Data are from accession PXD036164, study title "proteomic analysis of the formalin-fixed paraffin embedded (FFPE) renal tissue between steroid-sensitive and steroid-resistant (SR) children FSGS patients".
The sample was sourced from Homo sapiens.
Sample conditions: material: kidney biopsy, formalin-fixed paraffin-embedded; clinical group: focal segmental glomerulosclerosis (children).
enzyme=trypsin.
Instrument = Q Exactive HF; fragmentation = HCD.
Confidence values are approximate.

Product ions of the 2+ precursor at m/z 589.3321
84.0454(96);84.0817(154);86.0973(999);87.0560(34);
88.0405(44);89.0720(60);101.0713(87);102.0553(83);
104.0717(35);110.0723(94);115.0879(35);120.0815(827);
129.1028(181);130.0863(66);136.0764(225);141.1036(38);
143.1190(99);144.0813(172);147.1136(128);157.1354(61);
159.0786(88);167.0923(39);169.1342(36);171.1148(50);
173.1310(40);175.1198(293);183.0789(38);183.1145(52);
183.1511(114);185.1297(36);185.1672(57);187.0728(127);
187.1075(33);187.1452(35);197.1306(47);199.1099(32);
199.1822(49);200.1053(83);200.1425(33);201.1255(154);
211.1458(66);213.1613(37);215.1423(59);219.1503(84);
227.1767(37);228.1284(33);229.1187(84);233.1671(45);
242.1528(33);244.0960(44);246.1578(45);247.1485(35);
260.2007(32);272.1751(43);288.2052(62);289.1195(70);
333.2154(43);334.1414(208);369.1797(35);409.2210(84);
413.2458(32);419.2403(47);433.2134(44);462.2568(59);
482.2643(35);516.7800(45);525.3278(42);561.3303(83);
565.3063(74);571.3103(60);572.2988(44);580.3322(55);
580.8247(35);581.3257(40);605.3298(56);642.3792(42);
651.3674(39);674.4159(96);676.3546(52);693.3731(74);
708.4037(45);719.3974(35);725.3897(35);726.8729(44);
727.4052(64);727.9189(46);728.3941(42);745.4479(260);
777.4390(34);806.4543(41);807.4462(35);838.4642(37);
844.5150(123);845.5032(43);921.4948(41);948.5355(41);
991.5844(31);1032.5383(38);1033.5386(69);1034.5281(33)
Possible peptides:
#1 DAFVAIVQ[Deamidated]SVK - very high, 99%
Modifications: deamidation on Q8
Elemental formula: C54H88N12O17
Calculated monoisotopic mass: 1176.6390 Da
Precursor mass error: +9.0 ppm
Explained intensity: 44%
Cleavages seen: 8 of 10
Source protein: Annexin A6 (ANXA6, P08133)
Position in protein: 588-598
Species: Homo sapiens
Precursor neutral mass: 1176.650 Da
What each peak is: 86.0973: imm. L/I | 120.0815: imm. F | 745.4479: y7 | 334.1414: b3 | 129.1028: y1-H2O | 84.0817: imm. K-NH3 | 147.1136: y1 | 187.0728: b2 | 844.5150: y8 | 674.4159: y6 | 159.0786: a2 | 561.3303: y5 | 130.0863: y1-NH3 | 462.2568: y4 | 580.3322: prec-H2O++ | 433.2134: b4 | 88.0405: a1 | 333.2154: y3 | 581.3257: prec-NH3++ iso1 | 580.8247: prec-NH3++ | 991.5844: y9